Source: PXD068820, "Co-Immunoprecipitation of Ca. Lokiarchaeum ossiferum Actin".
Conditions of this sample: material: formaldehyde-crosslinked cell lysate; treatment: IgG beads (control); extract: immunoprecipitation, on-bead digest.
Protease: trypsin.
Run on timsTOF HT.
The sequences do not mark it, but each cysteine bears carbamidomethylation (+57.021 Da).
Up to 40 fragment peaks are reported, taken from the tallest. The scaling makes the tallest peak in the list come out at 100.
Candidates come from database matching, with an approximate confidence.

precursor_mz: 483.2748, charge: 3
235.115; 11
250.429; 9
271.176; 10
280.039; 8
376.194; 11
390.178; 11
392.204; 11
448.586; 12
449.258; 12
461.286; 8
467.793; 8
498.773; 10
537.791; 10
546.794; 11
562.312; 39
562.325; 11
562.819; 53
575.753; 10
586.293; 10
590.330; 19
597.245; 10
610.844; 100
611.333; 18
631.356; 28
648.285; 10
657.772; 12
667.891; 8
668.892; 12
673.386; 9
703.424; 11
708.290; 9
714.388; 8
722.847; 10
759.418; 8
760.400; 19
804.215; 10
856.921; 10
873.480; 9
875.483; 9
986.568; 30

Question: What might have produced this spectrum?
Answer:
#1 NIPHILEIFSHK (prob. 0.99)

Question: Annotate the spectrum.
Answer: 631.356: y5, 760.400: y6, 873.480: y7, 986.568: y8, 562.312: y9^2+, 610.844: y10^2+, 461.286: int. IPHI, 590.330: int. PHILE, 562.819: y9^2+ 13C

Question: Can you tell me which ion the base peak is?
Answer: m/z 610.844: y10^2+, the last 10 residues (PHILEIFSHK), charge 2+.

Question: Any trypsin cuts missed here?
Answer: There are none.

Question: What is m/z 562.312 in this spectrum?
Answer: m/z 562.312 = y9^2+; the last 9 residues (HILEIFSHK), charge 2+.